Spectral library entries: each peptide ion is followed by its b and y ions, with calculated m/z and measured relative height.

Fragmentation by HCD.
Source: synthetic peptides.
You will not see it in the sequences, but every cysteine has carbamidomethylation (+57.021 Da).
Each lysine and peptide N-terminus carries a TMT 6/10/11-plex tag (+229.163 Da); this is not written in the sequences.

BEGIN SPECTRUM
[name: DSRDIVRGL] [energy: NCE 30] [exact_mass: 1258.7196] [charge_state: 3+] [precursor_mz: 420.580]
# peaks
132.102	2 <y1>
189.123	2 <y2>
294.669	4 <b3²⁺>
345.197	56 <b1>
352.182	9 <b4²⁺>
408.724	3 <b5²⁺>
432.229	2 <b2>
444.293	9 <y4>
458.272	100 <y8²⁺>
557.377	6 <y5>
672.404	5 <y6>
END SPECTRUM

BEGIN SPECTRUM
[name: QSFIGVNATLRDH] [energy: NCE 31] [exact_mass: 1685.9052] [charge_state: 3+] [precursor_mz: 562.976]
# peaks
120.081	9 <immonium F>
156.077	100 <y1>
270.648	1 <y4²⁺>
271.104	2 <y2>
321.172	4 <y5²⁺>
356.690	4 <y6²⁺>
358.229	3 <b1>
413.712	12 <y7²⁺>
445.261	14 <b2>
463.246	3 <y8²⁺>
491.757	4 <y9²⁺>
540.289	13 <y4>
548.299	2 <y10²⁺>
592.329	54 <b3>
641.337	26 <y5>
705.413	21 <b4>
708.912	2 <b11²⁺>
712.374	21 <y6>
762.435	72 <b5>
766.425	18 <b12²⁺>
826.417	38 <y7>
861.503	13 <b6>
925.485	3 <y8>
975.546	2 <b7>
982.506	10 <y9>
END SPECTRUM

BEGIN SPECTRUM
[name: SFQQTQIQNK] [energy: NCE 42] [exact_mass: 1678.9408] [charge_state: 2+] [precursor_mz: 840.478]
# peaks
317.202	100 <b1>
376.276	63 <y1>
464.271	63 <b2>
490.319	59 <y2>
592.329	74 <b3>
618.377	51 <y3>
720.388	52 <b4>
731.461	26 <y4>
821.435	31 <b5>
859.520	10 <y5>
949.494	45 <b6>
960.568	13 <y6>
1062.578	15 <b7>
1088.626	5 <y7>
1190.637	5 <b8>
1216.685	2 <y8>
1304.680	2 <b9>
1363.753	2 <y9>
END SPECTRUM

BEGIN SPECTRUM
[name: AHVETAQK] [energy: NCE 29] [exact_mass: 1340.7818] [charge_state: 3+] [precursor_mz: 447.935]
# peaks
219.637	20 <b2²⁺>
252.671	4 <y2²⁺>
269.171	34 <b3²⁺>
301.207	7 <b1>
333.692	91 <b4²⁺>
376.276	69 <y1>
384.216	45 <b5²⁺>
419.735	6 <b6²⁺>
438.266	100 <b2>
504.334	70 <y2>
537.335	29 <b3>
575.371	43 <y3>
666.377	26 <b4>
676.419	53 <y4>
805.462	18 <y5>
838.462	6 <b6>
END SPECTRUM